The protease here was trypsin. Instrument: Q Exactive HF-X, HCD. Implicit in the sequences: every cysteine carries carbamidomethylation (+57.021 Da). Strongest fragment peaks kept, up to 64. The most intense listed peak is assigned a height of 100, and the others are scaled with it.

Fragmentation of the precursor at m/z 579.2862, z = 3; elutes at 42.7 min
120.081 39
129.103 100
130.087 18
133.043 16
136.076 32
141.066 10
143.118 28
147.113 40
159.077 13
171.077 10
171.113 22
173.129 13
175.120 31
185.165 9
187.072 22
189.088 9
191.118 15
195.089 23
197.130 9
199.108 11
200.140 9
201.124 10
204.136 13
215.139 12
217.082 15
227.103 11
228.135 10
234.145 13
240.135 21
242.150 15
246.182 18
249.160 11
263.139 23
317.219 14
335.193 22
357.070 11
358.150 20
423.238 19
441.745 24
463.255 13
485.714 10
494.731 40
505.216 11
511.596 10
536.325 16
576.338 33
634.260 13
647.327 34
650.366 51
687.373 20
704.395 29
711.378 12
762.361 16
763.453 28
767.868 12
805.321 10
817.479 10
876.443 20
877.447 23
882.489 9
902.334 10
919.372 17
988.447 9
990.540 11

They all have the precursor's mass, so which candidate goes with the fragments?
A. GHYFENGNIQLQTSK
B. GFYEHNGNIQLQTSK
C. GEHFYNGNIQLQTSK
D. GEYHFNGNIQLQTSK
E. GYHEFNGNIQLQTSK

GHYFENGNIQLQTSK, labeled A.

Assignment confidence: 0.99
Peak identities: y1 = 147.113; y2 = 234.145; y3 = 335.193; y4 = 463.255; y5 = 576.338; y6 = 704.395; y7 = 817.479; b2 = 195.089; b3 = 358.150; b4 = 505.216; b5 = 634.260; b7 = 805.321; b8 = 919.372; y1-18 = 129.103; y1-17 = 130.087; y6-17 = 687.373; b8-17 = 902.334; immonium F = 120.081; immonium Y = 136.076